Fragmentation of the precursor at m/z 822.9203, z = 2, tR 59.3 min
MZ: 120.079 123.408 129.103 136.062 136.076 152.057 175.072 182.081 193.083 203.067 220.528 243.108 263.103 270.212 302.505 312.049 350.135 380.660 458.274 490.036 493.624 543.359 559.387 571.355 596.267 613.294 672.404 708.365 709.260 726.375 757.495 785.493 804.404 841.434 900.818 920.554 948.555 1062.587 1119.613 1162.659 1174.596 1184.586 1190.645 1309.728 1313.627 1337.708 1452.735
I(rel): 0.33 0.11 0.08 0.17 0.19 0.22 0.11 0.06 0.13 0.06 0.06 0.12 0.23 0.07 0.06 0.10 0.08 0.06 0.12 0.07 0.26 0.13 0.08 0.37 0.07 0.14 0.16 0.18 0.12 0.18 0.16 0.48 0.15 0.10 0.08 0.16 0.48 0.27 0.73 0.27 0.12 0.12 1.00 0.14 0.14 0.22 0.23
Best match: RSTIITLYNGAFDSS
Estimated confidence: high, 99%
Mods: none | Formula: C72H113N19O25 | Monoisotopic mass: 1643.8155 Da | Matched intensity: 69% | Bond coverage: 10 of 14 | Protein: Equilibrative nucleobase transporter 1 (SLC43A3, Q8NBI5) | Location: 155-169 | Organism: Homo sapiens
Identified fragments:
| m/z | ion |
|---|---|
| 120.079 | immonium F |
| 136.076 | immonium Y |
| 175.072 | y2-H2O |
| 193.083 | y2 |
| 203.067 | int(DS) |
| 243.108 | int(NGA) |
| 263.103 | int(FD) |
| 350.135 | int(FDS) |
| 458.274 | b4 |
| 543.359 | a5 |
| 571.355 | b5 |
| 672.404 | b6 |
| 757.495 | a7 |
| 785.493 | b7 |
| 920.554 | a8 |
| 948.555 | b8 |
| 1062.587 | b9 |
| 1119.613 | b10 |
| 1162.659 | a11 |
| 1190.645 | b11 |
| 1309.728 | a12 |
| 1337.708 | b12 |
| 1452.735 | b13 |

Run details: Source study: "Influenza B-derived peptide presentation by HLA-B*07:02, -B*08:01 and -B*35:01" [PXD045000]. Source species: Homo sapiens. Conditions of this sample: strain: C1R.B*35:01; material: B-lymphoblastoid cells; genotype: transfected with HLA-B*35:01; treatment: uninfected; extract: HLA class I peptides immunopurified with W6/32 antibody; fraction: pool 6. Sample preparation did not include digestion with a protease. The mass spectrometer used for acquisition was Q Exactive.